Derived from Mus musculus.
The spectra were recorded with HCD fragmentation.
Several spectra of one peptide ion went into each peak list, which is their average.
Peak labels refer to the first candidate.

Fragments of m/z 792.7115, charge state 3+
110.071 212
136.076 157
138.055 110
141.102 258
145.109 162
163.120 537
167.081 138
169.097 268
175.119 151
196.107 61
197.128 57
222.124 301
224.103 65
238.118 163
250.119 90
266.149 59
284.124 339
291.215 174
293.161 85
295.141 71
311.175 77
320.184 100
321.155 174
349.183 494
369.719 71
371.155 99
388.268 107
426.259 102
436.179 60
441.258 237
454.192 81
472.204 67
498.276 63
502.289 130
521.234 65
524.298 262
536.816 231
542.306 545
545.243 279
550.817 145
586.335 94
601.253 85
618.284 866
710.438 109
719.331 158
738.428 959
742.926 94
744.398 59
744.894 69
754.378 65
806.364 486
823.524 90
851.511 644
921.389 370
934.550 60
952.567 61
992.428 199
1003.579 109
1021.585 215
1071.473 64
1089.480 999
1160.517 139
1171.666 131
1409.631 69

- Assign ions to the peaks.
  - int PA-CO, 141.102
- tag ion, 145.109
- int PA, 169.097
- y1, 175.119
- int PV, 197.128
- int PAP, 266.149
- int PAD, 284.124
- y3, 349.183
- int PADS, 371.155
- b3, 441.258
- int PADST, 472.204
- y5, 521.234
- b4-H2O, 524.298
- b4, 542.306
- y11++, 545.243
- y6-NH3, 601.253
- y6, 618.284
- a6, 710.438
- y7, 719.331
- b6, 738.428
- y8, 806.364
- a7, 823.524
- b7, 851.511
- y9, 921.389
- b8-H2O, 934.550
- b8, 952.567
- y10, 992.428
- b9-H3PO4, 1021.585
- y11-H2O, 1071.473
- y11, 1089.480
- y12, 1160.517

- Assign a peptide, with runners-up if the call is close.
  (+144.10)-PAQTPVLTS(+79.97)PAPADSTPGDSSR - 98%

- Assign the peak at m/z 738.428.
  The peak at m/z 738.428 is the ion b6, which here means the first 6 residues (PAQTPV), charge 1+.